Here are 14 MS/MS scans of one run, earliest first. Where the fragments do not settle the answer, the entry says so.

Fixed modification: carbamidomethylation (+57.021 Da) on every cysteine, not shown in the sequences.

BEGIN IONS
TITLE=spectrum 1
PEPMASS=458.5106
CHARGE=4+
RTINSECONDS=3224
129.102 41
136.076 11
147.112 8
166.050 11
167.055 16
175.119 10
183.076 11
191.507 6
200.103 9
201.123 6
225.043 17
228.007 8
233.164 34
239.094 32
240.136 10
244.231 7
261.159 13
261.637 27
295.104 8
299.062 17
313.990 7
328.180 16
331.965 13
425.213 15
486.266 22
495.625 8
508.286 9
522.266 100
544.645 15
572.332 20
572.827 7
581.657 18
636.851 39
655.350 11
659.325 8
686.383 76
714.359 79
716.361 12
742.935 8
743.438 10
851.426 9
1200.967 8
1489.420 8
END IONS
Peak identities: y1 +K 147.11, y8²⁺ 508.29, y11²⁺ +VEK 686.38, y12²⁺ +L 742.94, y12³⁺ 495.63, y13³⁺ +F 544.65, b2 +AQ 200.10, b10²⁺ 572.33, b11²⁺ +E 636.85, y1-H2O 129.10, b2-NH3 183.08, y12²⁺ iso1 743.44
Proposed sequence: AQFLVEKAKQEQRQK - high
Modifications: none; Mass error: +1.2 ppm; From protein: Prohibitin-2 (PHB2, Q99623); Organism: Homo sapiens; Stretches of unproven order: A1-Q2, V5-K7, A8-Q10, Q12-Q14
Likely interfering peptide: RIESPMHPYSR/3 at m/z 458.23, with y1 175.12, y3 425.21, b4 486.27, y4 522.27, y5 659.33, b6 714.36

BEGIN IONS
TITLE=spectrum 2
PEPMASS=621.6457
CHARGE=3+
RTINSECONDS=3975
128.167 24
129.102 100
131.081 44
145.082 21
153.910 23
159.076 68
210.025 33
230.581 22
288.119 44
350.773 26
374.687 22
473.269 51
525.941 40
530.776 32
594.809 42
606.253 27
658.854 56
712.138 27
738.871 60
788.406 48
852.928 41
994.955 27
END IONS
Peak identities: y8²⁺ 473.27, y9²⁺ +D 530.78, y10²⁺ +Q 594.81, y11²⁺ +K 658.85, y12²⁺ +C 738.87, y13²⁺ +V 788.41, y13³⁺ 525.94, y14²⁺ +E 852.93, b2 +SA 159.08, b3 +E 288.12, a2 131.08
Proposed sequence: SAEVCKQDSPFSRVPR - fairly high
Modifications: only the fixed ones; Mass error: +2.6 ppm; From protein: A-kinase anchor protein 1, mitochondrial (AKAP1, Q92667); Organism: Homo sapiens; Stretches of unproven order: S1-A2, S9-R16

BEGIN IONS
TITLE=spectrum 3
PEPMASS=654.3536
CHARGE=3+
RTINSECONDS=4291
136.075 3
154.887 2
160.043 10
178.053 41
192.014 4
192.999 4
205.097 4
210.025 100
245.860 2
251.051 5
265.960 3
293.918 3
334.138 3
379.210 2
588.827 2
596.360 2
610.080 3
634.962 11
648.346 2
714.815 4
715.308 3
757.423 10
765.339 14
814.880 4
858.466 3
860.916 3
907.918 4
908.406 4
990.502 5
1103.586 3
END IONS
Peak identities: y6 757.42, y6²⁺ 379.21, y7 +T 858.47, b9 990.50, b10 +L 1103.59, precursor-H2O³⁺ 648.35, immonium Y 136.08
Proposed sequence: YNERISGLGLTPEQKQK - low

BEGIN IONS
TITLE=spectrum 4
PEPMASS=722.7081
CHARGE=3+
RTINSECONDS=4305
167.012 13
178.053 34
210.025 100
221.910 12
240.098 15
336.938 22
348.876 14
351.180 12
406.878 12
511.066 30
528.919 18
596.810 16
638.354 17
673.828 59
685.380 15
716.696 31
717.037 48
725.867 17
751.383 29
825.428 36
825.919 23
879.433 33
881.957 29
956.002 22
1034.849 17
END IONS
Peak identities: y7 751.38, y9 +GA 879.43, y12²⁺ +ANK 596.81, y17²⁺ 881.96, b15²⁺ 825.43, b2-NH3 240.10, precursor-H2O³⁺ 716.70, precursor-NH3³⁺ 717.04
Proposed sequence: QQFLSLEQANKGAPHSSPAR - fairly high
Modifications: none; Mass error: +2.2 ppm; From protein: Mitotic interactor and substrate of PLK1 (MISP, Q8IVT2); Organism: Homo sapiens; Stretches of unproven order: Q1-F3, L4-Q8, A9-K11, G12-A13, P14-H15, S16-R20

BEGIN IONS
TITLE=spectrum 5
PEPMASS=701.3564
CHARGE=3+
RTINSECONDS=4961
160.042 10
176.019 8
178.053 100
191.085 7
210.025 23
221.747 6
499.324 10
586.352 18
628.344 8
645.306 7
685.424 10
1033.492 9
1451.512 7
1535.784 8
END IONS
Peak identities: y5 499.32, y6 +S 586.35, y7 +V 685.42, b5 628.34, b11²⁺ 645.31
Proposed sequence: TRELQSMADQEQVSPAAIK - fairly high
Modifications: none; Mass error: +0.0 ppm; From protein: Pyrroline-5-carboxylate reductase 1, mitochondrial (PYCR1, P32322); Organism: Homo sapiens; Stretches of unproven order: T1-Q5, S6-E11, P15-K19

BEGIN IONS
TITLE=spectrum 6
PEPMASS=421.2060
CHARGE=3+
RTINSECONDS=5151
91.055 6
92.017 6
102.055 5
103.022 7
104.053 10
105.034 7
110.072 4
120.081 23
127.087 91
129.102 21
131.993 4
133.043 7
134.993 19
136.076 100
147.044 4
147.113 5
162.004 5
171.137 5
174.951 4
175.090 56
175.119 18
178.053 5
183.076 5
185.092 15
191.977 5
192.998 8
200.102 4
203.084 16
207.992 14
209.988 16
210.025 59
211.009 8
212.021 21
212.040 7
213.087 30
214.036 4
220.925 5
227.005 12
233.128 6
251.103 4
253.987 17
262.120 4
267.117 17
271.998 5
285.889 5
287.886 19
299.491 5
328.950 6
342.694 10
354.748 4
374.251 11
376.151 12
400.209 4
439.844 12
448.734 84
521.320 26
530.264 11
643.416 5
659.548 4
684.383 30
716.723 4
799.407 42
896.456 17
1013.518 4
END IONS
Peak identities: y1 +R 175.12, y3 +AK 374.25, y4 +F 521.32, y5 +Y 684.38, y5²⁺ 342.69, y6 +D 799.41, y6²⁺ 400.21, y7 +P 896.46, y7²⁺ 448.73, y7³⁺ 299.49, y8²⁺ +Y 530.26, b2 +AM 203.08, a2 175.09, internal PD-CO 185.09, internal PD 213.09, internal YPD 376.15, immonium M 104.05, immonium F 120.08, immonium Y 136.08
Proposed sequence: AMYPDYFAKR - high
Modifications: none; Mass error: +0.0 ppm; From protein: NADH dehydrogenase [ubiquinone] 1 beta subcomplex subunit 9 (NDUFB9, Q9Y6M9); Organism: Homo sapiens; Stretches of unproven order: A1-M2, A8-K9

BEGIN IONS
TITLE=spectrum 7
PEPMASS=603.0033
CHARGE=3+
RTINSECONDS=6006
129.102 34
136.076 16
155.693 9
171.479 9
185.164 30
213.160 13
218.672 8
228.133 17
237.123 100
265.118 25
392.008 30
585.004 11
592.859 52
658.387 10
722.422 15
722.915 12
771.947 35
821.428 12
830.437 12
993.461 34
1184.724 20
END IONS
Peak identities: y10 1184.72, y10²⁺ 592.86, y11²⁺ +M 658.39, y13²⁺ +GA 722.42, y14²⁺ +V 771.95, b2 +TY 265.12, y1-H2O 129.10, a2 237.12, internal VGA 228.13, immonium Y 136.08
Proposed sequence: TYVGAMPGKIIQCLKK - fairly high
Modifications: only the fixed ones; Mass error: -0.8 ppm; Stretches of unproven order: T1-Y2, G4-A5, P7-K16

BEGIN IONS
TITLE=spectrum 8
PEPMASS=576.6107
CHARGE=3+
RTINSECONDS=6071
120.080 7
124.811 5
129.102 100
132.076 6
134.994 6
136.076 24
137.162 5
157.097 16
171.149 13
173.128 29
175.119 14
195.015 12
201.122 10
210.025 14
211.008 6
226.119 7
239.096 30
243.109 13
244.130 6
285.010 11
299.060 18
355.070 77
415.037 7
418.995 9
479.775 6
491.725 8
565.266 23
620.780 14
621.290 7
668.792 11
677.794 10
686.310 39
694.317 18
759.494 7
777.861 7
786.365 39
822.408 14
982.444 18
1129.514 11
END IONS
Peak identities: y1 +R 175.12, y4 +FNE 565.27, y5 +E 694.32, y6 +K 822.41, y7 +C 982.44, y7²⁺ 491.73, y8 +F 1129.51, y10²⁺ +NQ 686.31, y12²⁺ +SI 786.37, b2 +GV 157.10, b3 +S 244.13, y9-NH3²⁺ 620.78, y10-NH3²⁺ 677.79, y12-NH3²⁺ 777.86, b3-H2O 226.12, a2 129.10, internal SI-CO 173.13, internal SI 201.12, internal NQ 243.11, immonium F 120.08
Proposed sequence: GVSINQFCKEFNER - high
Modifications: only the fixed ones; Mass error: +0.3 ppm; From protein: Large ribosomal subunit protein uL11m (MRPL11, Q9Y3B7); Organism: Homo sapiens; Stretches of unproven order: G1-V2, N5-Q6, F11-E13

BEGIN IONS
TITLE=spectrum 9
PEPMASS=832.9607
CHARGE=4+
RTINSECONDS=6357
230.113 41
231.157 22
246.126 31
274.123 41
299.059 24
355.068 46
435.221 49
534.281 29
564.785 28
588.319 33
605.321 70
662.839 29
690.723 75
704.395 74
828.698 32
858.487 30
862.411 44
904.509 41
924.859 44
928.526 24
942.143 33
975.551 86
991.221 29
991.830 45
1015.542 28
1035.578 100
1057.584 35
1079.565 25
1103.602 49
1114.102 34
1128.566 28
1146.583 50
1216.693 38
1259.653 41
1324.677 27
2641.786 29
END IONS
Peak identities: y5 435.22, y6 +V 534.28, y7 +A 605.32, y8 +V 704.40, y10 +TV 904.51, y11 +A 975.55, y12 +Q 1103.60, y13 +L 1216.69, y18²⁺ 858.49, y21²⁺ +PEK 1035.58, y21³⁺ 690.72, y32³⁺ 1057.58, b3 +SAA 230.11, b11 1015.54, b12 +M 1146.58, b13 +L 1259.65, b12-H2O 1128.57, b12-H2O²⁺ 564.79, precursor-NH3⁴⁺ 828.70
Proposed sequence: SAAETVTKGGIMLPEKSQGKVLQATVVAVGSGSK - fairly high
Modifications: none; Mass error: +2.0 ppm; From protein: 10 kDa heat shock protein, mitochondrial (HSPE1, P61604); Organism: Homo sapiens; Stretches of unproven order: S1-A2, E4-I11, P14-K16, S17-V21, T25-V26, G30-K34

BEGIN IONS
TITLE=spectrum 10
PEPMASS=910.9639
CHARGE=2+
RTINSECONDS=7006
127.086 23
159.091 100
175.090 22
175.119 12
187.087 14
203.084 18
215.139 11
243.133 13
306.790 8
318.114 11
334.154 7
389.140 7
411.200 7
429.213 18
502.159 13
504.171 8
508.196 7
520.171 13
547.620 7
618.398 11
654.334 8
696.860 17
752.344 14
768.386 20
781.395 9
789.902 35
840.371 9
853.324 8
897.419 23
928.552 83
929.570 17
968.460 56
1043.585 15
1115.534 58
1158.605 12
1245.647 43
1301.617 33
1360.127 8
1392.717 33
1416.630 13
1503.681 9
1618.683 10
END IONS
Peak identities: y1 +R 175.12, y5 618.40, y8 +PNV 928.55, y9 +D 1043.59, y10 +D 1158.61, y11 +S 1245.65, y12 +F 1392.72, y12²⁺ 696.86, y13²⁺ +W 789.90, b2 +EL 243.13, b3 +W 429.21, y13-NH3²⁺ 781.40, b3-H2O 411.20, a2 215.14, internal WF 334.15, immonium W 159.09
Proposed sequence: ELWFSDDPNVTKTLR - high
Modifications: none; Mass error: +1.5 ppm; From protein: Apoptosis-inducing factor 1, mitochondrial (AIFM1, O95831); Organism: Homo sapiens; Stretches of unproven order: E1-L2, P8-V10, T11-L14

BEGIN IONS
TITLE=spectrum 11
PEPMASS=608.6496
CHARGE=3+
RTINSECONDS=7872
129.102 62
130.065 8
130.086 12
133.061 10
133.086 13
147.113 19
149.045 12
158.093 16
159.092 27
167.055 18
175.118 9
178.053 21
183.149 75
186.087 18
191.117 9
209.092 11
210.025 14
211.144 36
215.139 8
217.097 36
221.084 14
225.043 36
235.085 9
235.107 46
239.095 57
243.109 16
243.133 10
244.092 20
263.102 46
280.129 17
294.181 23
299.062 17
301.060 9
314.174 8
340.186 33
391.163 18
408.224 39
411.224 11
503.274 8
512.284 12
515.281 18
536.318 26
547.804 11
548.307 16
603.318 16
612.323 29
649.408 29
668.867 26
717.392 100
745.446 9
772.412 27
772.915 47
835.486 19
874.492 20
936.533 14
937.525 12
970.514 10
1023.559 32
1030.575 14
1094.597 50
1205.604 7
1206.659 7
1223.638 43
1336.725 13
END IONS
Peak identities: y1 +K 147.11, y2 +F 294.18, y3 +N 408.22, y4 +K 536.32, y5 +L 649.41, y6 +W 835.49, y7 +T 936.53, y8 +S 1023.56, y8²⁺ 512.28, y9 +A 1094.60, y9²⁺ 547.80, y10 +E 1223.64, y10²⁺ 612.32, y11 +L 1336.73, y11²⁺ 668.87, y12²⁺ +P 717.39, b2 +FD 263.10, b3 +Q 391.16, y1-H2O 129.10, y1-NH3 130.09, y8-H2O²⁺ 503.27, y10-H2O²⁺ 603.32, y13-H2O²⁺ 772.41, y13-NH3²⁺ 772.92, a2 235.11, internal PL-CO 183.15, internal PL 211.14, internal LE-CO 215.14, internal LE 243.13, internal DQ 244.09, internal PLE 340.19, internal PLEA 411.22, immonium W 159.09
Proposed sequence: FDQPLEASTWLKNFK - high
Modifications: none; Mass error: +0.9 ppm; Stretches of unproven order: F1-D2

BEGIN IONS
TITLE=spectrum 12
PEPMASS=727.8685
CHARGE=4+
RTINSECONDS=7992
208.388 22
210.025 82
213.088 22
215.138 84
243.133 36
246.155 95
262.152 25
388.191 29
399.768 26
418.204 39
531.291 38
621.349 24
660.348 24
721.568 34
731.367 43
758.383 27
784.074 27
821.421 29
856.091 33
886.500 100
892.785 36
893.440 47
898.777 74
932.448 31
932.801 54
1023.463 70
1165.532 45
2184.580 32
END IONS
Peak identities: y2 +AR 246.16, y4 +GD 418.20, y5 +L 531.29, y7 +AE 731.37, y9 +YE 1023.46, y11 +AA 1165.53, y25³⁺ 898.78, y26³⁺ +T 932.45, b2 +IT 215.14, internal EL 243.13
Proposed sequence: ITESEEVVSREVSGIKAAYEAELGDAR - fairly high
Modifications: none; Mass error: -0.4 ppm; Stretches of unproven order: E3-K16, Y19-E20, A21-E22, G24-D25, A26-R27

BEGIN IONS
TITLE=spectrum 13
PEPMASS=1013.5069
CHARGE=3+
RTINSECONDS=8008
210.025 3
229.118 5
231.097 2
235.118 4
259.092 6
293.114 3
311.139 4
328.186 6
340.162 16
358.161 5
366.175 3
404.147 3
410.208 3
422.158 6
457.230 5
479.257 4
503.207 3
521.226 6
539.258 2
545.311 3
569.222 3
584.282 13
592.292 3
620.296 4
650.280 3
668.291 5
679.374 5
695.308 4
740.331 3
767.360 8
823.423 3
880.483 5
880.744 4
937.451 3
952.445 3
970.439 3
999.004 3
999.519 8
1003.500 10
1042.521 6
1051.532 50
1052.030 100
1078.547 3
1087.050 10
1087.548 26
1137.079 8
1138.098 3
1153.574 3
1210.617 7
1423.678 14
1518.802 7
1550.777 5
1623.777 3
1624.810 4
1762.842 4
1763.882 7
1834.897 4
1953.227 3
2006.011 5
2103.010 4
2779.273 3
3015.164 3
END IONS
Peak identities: y3 +PHS 340.16, y5 +PF 584.28, y8 +EQE 970.44, y12 1423.68, y14 +SL 1623.78, y19²⁺ 1051.53, y20²⁺ +A 1087.05, b3 +VVE 328.19, b4 +E 457.23, b5 +Y 620.30, b6 +F 767.36, y4-H2O²⁺ 235.12, y6-H2O 695.31, y19-H2O²⁺ 1042.52, y20-NH3²⁺ 1078.55, internal VEE 358.16, internal PPGN 366.18, internal EEY-H2O 404.15, internal YFV 410.21, internal EEY 422.16, internal PPGNI 479.26, internal VEEY 521.23, internal EEYF 569.22, y19²⁺ iso1 1052.03, y20²⁺ iso1 1087.55
Proposed sequence: VVEEYFVAPPGNISLPKLDEQEPFPHS - fairly high
Modifications: none; Mass error: -2.8 ppm; From protein: Glutamyl-tRNA(Gln) amidotransferase subunit C, mitochondrial (GATC, O43716); Organism: Homo sapiens; Stretches of unproven order: V1-E3, P9-I13, S14-L15, P16-D19, E20-E22, P23-F24, P25-S27

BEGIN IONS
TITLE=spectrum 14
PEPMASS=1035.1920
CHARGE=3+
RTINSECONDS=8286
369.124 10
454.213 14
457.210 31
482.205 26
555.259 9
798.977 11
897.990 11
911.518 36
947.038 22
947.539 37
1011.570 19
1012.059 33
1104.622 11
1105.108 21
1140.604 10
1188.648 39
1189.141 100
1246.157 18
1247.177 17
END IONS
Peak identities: y17²⁺ 911.52, y18²⁺ +A 947.04, y19²⁺ +E 1011.57, y20²⁺ +W 1104.62, y22²⁺ +PA 1188.65, y23²⁺ +D 1246.16, b3 +(-17.03)-QCP 369.12, b4 +I 482.21, a4 454.21, internal PIMD 457.21, internal PAWEA 555.26, y18²⁺ iso1 947.54, y22²⁺ iso1 1189.14
Proposed sequence: (-17.03)-QCPIMDPAWEAPEGVPIDAIIFGGRRPK - fairly high
Modifications: cyclisation to pyroglutamate on the N-terminus; Mass error: +3.9 ppm; Stretches of unproven order: Q1-P3, P7-A8, P12-K28

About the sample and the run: Species listed for the study: Homo sapiens and Mus musculus. Cleaved with trypsin. The measurements were made on Q Exactive.